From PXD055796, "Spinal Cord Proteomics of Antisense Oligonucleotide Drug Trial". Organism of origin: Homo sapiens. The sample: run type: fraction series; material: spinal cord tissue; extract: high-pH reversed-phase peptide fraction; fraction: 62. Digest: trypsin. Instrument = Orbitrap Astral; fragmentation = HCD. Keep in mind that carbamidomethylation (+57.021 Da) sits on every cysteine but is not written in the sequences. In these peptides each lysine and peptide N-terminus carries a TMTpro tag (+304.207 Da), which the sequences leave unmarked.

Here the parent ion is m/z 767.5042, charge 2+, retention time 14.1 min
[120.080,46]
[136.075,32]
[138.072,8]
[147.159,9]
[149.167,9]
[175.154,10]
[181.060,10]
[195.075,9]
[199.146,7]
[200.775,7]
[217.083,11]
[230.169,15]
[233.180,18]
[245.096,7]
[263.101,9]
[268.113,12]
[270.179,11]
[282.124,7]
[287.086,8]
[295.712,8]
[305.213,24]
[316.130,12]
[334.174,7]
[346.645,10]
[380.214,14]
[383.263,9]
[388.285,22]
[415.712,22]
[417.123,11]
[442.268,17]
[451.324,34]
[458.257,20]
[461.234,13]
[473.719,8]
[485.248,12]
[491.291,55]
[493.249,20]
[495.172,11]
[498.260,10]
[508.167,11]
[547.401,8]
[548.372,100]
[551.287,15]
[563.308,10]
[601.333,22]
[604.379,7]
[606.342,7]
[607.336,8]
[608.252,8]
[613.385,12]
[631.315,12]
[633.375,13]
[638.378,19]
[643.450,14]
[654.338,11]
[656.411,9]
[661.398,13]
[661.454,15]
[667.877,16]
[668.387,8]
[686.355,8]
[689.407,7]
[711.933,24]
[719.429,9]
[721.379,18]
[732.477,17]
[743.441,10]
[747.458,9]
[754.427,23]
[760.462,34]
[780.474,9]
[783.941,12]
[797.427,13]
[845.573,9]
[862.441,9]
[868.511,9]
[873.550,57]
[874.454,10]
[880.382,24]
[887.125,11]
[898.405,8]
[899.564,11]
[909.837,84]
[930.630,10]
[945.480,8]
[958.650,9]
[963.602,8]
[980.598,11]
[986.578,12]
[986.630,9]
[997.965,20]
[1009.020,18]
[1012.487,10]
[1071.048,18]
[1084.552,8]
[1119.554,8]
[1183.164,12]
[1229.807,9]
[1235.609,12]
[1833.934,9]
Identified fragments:
| m/z | ion |
|---|---|
| 451.32 | y1 +K |
| 548.37 | y2 +P |
| 661.45 | y3 +L |
| 930.63 | y6 +GVL |
| 491.29 | b1 +W |
| 604.38 | b2 +L |
| 661.40 | b3 +G |
| 760.46 | b4 +V |
| 873.55 | b5 +L |
| 986.63 | b6 +L |
| 270.18 | int. LGV |
| 383.26 | int. LGVL |
| 305.21 | whole tag |
Best candidate: WLGVLLPK
P(correct): 0.99
Close rivals: none in contention
Modified residues: only the fixed ones
Elemental formula: C63[13C]14H126N12[15N]4O15
Calculated mass: 1532.9940 Da
Share of listed intensity explained: 25%
Bond coverage: 7 of 7
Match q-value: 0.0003
From protein: Beta-galactosidase (GLB1, P16278)
Position in protein: 161-168
Taxon: Homo sapiens
Precursor neutral mass: 1532.994 Da